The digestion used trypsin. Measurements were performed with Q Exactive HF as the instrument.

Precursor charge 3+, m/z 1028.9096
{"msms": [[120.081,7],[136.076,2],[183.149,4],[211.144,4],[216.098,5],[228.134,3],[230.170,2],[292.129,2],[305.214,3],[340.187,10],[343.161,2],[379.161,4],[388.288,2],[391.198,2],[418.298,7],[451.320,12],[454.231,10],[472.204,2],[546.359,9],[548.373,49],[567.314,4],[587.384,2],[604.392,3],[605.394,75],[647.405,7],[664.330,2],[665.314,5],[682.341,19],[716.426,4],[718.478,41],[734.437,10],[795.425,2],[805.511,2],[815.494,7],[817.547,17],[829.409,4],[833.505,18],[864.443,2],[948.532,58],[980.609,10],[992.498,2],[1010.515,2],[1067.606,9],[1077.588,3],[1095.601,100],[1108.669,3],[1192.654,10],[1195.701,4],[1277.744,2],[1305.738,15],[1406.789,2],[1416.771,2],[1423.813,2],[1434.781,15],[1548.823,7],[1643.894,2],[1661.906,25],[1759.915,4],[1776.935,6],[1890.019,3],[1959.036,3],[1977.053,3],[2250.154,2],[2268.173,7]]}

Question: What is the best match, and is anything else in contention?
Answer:
1) [+304.2071]-LQTSVDFPLENLDLSQYVIGPK[+304.2071] (99%)

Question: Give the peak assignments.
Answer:
1095.60: b7
605.39: y3
948.53: b6
548.37: y2
718.48: y4
1661.91: b12
682.34: int(PLENLD)
833.51: b5
817.55: y5
1305.74: b9
1434.78: b10
451.32: y1
1192.65: b8
340.19: int(PLE)
980.61: y6
454.23: int(PLEN)
734.44: b4
1067.61: a7
546.36: b2
1548.82: b11
647.41: b3
120.08: Imm-F
418.30: b1
815.49: b5-H2O
2268.17: b17
1776.94: b13
216.10: int(SQ)
567.31: int(PLENL)
1759.92: b13-NH3
716.43: b4-H2O
1195.70: y8
211.14: int(PL)
379.16: int(SQY)
183.15: int(PL-CO)
1077.59: b7-H2O
228.13: int(NL)
305.21: tag ion
1959.04: b15-H2O
1108.67: y7
1977.05: b15
1890.02: b14
343.16: int(NLD)
2250.15: b17-H2O
1643.89: b12-H2O
391.20: int(QYV)
292.13: int(QY)
587.38: y3-H2O
472.20: int(ENLD)
805.51: a5
136.08: Imm-Y
1277.74: a9
1416.77: b10-H2O
1406.79: y10-NH3
1423.81: y10

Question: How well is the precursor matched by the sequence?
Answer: Calculated m/z 1028.9086 implies an error of +1.0 ppm.